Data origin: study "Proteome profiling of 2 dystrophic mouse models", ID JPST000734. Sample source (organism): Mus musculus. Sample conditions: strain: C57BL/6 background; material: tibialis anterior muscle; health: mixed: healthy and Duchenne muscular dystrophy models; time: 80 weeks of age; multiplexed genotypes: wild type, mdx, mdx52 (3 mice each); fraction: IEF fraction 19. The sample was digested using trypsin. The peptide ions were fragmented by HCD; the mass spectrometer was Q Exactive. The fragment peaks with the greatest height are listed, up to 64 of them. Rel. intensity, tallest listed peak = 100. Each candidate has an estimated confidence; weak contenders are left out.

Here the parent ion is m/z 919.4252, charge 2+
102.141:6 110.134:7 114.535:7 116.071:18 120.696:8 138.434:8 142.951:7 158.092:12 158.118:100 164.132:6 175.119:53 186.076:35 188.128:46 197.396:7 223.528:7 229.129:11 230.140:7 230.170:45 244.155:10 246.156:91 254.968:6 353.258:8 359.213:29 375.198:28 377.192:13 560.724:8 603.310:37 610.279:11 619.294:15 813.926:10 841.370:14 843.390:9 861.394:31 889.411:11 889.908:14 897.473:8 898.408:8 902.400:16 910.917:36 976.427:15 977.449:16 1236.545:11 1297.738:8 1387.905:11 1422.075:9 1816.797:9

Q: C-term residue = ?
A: Arginine (R)

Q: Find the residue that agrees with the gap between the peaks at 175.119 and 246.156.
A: Difference 71.037, in line with alanine (A) (residue mass 71.037).

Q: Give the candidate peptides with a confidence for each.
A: [TMT6plex]-EMESRDEEVEEAR (0.99)

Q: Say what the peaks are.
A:
158.09,y1-NH3+
175.12,y1+
229.13,y2-NH3+
230.17,cleaved tag
246.16,y2+
359.21,b1+
375.20,y3+
603.31,y5+
610.28,y10++
619.29,b3+
843.39,y7-H2O+
861.39,y7+
910.92,prec-NH3++
976.43,y8+
977.45,b6+

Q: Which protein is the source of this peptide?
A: Unconventional myosin-XVIIIa (Myo18a, Q9JMH9), residues 1585 to 1597.

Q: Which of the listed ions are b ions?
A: b1, b3 and b6.

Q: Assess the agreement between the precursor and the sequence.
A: Calculated m/z 919.4254 implies an error of -0.2 ppm.

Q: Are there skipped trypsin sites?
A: Yes, 1: after R5.